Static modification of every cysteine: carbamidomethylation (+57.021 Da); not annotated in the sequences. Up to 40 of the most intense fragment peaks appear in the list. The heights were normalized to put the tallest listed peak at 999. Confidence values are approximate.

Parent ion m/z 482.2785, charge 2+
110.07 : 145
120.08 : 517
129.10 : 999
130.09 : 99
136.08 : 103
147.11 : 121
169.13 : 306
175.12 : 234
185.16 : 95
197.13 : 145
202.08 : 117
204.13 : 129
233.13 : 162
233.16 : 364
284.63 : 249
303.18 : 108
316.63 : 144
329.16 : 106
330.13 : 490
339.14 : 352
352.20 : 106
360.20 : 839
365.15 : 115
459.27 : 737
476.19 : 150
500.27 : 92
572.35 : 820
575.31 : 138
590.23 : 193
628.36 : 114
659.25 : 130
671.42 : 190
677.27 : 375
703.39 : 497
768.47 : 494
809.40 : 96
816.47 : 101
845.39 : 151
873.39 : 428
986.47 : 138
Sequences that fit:
1. FLKEELKG: firm, 99%
Molecular formula: C45H74N10O13; Calculated monoisotopic mass: 962.5437 Da; Precursor mass error: -1.3 ppm; Explained intensity: 17%; Bond coverage: 4 of 7; Observed mass: 962.542 Da
Labelled peaks: immonium F 120.08, y6+ 703.39, a2+ 233.16, y5+ 575.31, y2+ 204.13, y6++ 352.20, y7+ 816.47
Likely co-fragmented peptide: RGDM(+15.99)NSPVLVGGAR (3+), giving y1+ 175.12, y3+ 303.18, b3+ 329.16, y4+ 360.20, y5+ 459.27, b4+ 476.19, y6+ 572.35, b5+ 590.23, y7+ 671.42, b6+ 677.27, y8+ 768.47, b8+ 873.39, b9+ 986.47

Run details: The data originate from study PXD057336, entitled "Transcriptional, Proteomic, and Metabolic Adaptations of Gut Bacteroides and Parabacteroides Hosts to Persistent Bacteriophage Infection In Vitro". Enzyme: trypsin. Fragmentation by HCD; spectra measured on Orbitrap Exploris 480.